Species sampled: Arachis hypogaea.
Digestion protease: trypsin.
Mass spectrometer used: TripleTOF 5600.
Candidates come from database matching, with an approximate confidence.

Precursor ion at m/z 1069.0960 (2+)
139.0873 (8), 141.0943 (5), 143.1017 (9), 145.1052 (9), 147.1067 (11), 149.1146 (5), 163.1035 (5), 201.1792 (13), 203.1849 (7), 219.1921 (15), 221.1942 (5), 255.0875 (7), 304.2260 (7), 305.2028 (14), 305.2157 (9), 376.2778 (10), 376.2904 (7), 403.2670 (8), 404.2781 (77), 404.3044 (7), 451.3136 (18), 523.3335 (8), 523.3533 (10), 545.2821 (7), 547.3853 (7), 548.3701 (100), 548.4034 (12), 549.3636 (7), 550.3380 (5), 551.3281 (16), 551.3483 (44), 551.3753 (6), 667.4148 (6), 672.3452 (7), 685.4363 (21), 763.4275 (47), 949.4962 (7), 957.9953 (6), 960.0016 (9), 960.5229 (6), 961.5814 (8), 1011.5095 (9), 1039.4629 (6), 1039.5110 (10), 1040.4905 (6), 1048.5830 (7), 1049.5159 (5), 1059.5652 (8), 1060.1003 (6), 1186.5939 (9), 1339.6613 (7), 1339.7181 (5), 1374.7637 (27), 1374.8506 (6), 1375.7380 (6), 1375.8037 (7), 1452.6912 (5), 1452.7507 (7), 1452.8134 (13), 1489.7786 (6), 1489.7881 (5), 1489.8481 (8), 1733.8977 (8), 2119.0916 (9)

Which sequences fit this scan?
(itraq8)-VFPN(deam)GEVQYLHPK(itraq8)
Confidence: confident, 99%

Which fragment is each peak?
376.2904 -> a1, 404.2781 -> b1, 451.3136 -> y1, 523.3533 -> a2, 548.3701 -> y2, 551.3483 -> b2, 667.4148 -> y3-H2O, 685.4363 -> y3, 763.4275 -> b4, 949.4962 -> b6, 961.5814 -> y5, 1060.1003 -> precursor-H2O 2+, 1339.6613 -> b9, 1374.7637 -> y9, 1452.7507 -> b10, 1489.7881 -> y10, 1733.8977 -> y12